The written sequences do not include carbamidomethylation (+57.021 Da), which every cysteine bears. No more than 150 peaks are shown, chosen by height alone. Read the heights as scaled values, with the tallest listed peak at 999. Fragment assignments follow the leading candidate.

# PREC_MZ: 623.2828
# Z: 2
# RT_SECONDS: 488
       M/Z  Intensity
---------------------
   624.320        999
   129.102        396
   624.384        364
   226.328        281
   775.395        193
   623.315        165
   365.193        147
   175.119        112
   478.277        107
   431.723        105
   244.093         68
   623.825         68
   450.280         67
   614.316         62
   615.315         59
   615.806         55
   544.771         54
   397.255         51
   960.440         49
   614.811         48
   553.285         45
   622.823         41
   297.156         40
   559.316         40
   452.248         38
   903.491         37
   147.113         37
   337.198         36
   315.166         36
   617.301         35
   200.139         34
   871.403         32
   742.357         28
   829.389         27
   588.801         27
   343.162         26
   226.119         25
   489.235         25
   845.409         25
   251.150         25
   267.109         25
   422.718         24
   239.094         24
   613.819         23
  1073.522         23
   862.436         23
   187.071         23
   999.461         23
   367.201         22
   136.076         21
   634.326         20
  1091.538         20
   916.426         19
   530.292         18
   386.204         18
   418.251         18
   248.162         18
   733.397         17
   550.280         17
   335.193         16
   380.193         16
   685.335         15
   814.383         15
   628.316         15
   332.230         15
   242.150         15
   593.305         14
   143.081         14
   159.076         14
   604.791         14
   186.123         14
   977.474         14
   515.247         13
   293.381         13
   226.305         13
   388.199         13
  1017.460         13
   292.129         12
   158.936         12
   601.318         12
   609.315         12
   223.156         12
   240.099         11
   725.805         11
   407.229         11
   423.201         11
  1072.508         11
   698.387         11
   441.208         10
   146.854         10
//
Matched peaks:
175.119 y1
628.316 y8
685.335 y9
742.357 y10
829.389 y11
916.426 y12
159.076 b2
Sequence: TGGGGSSGGGGAGPGGR
Est. probability: 90%
Molecular formula: C46H76N20O21
Calculated monoisotopic mass: 1244.5494 Da
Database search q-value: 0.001
Order not fixed by the main ion series: T1-G2, G10-G16
Probable second peptide in the scan: ADGVKPQTNSTK [z=2] - y1 147.113, b2 187.071, b3 244.093, y2 248.162, y3 335.193, b4 343.162, y5 550.280, y7 775.395, y8 903.491

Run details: The sample was sourced from Rattus norvegicus. The protease used was trypsin. Data were collected on Orbitrap Exploris 480.